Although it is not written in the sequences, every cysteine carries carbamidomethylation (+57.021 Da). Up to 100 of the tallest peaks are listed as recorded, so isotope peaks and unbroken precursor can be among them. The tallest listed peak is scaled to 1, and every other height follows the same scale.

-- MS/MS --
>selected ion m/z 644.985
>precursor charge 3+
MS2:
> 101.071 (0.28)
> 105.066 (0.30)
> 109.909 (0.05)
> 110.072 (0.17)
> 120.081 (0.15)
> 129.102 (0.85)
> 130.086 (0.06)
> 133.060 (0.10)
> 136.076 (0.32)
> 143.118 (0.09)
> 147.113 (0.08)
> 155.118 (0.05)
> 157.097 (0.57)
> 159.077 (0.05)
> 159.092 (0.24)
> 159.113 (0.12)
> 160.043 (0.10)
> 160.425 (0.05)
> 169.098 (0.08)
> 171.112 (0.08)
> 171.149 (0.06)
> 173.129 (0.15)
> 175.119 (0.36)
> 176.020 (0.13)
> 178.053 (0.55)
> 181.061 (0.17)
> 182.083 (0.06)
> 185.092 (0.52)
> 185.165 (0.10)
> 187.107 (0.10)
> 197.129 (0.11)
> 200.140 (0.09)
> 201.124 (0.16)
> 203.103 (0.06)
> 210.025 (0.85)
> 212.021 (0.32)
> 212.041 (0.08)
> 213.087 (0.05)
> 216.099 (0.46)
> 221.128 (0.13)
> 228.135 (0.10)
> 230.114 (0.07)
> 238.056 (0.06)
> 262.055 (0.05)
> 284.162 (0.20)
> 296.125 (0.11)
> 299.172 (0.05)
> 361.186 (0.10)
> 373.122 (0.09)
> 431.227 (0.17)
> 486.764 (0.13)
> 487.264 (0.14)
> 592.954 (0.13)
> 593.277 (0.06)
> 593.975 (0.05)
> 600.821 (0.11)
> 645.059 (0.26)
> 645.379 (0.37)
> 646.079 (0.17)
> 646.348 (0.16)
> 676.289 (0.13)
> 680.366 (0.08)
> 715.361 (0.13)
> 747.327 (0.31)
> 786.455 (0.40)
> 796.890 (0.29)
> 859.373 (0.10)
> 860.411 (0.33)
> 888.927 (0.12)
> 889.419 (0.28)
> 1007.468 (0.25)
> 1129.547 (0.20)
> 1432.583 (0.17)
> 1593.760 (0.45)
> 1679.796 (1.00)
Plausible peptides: {"GVPSYNDLDADERVQVR": "near certain"}
Modifications: none
Elemental formula: C81H129N25O30
Matched intensity: 33%
Bond coverage: 8 of 16
Observed mass: 1931.933 Da
Order taken from the database: G1-V2, N6-D7, L8-D9, A10-D11, E12-V16
Peak labels:
175.119  y1
786.455  y6
486.764  y8²⁺
600.821  y10²⁺
715.361  y12²⁺
796.890  y13²⁺
1679.796  y14
888.927  y15²⁺
592.954  y15³⁺
157.097  b2
129.102  a2
284.162  internal-VPS
101.071  immonium Q
136.076  immonium Y
487.264  y8²⁺ 13C

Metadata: Peptides were generated by digestion with trypsin. Source instrument: Orbitrap Fusion. Fragment m/z values are singly charged equivalents where a charge could be assigned, and as recorded otherwise.